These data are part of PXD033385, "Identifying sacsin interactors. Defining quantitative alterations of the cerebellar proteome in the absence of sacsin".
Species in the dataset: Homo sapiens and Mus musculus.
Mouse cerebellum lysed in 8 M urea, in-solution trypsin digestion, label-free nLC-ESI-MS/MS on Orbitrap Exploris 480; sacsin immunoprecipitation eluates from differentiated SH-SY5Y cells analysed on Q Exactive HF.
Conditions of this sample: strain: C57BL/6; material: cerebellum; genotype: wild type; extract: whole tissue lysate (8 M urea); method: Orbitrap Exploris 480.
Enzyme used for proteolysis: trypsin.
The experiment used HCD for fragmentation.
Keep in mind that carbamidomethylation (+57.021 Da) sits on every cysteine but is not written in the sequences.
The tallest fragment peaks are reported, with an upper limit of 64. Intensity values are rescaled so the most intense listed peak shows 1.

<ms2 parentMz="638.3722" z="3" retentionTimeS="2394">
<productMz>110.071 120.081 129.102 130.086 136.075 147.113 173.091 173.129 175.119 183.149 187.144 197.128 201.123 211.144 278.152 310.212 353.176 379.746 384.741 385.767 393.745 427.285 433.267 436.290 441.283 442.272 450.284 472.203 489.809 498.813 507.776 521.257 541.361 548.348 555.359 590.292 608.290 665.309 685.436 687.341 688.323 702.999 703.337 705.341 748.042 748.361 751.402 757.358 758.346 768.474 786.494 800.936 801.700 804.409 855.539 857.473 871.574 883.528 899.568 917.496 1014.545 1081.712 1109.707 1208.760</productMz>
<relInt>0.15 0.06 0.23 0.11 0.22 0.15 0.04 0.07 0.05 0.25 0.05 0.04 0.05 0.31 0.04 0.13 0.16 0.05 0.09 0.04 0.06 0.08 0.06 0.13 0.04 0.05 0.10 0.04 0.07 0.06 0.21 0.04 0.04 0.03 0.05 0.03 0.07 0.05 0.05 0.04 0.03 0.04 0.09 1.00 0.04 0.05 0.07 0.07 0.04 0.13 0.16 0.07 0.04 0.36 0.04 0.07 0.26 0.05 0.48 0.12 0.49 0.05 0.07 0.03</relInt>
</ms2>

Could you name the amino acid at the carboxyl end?
Lysine, i.e. K.

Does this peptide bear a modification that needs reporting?
No.

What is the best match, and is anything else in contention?
1. KRISSLTLPIVPSSEASK (0.99)

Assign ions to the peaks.
705.341: y7; 1014.545: y10; 899.568: b8; 804.409: y8; 211.144: int. LP; 871.574: a8; 183.149: int. LP-CO; 129.102: y1-H2O; 507.776: y10++; 353.176: y7++; 786.494: b7; 147.113: y1; 768.474: b7-H2O; 310.212: int. PIV; 917.496: y9; 130.086: y1-NH3; 450.284: b8++; 384.741: b7-H2O++; 1109.707: b10; 608.290: y6; 489.809: b9-H2O++; 173.129: int. IS-CO; 498.813: b9++; 393.745: b7++; 201.123: int. IS; 685.436: b6; 1081.712: a10; 555.359: b10++; 521.257: y5; 472.203: int. PSSEA; 441.283: b8-H2O++; 197.128: int. VP; 688.323: y7-NH3; 1208.760: b11

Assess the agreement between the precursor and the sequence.
The error is -2.4 ppm relative to the theoretical m/z of 638.3737.

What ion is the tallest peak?
Identity of m/z 705.341: y7 - the last 7 residues (PSSEASK), charge 1+.

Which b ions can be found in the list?
b6, b7, b8, b9, b10 and b11.

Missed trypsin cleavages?
The number of missed sites is 2: after K1 and R2.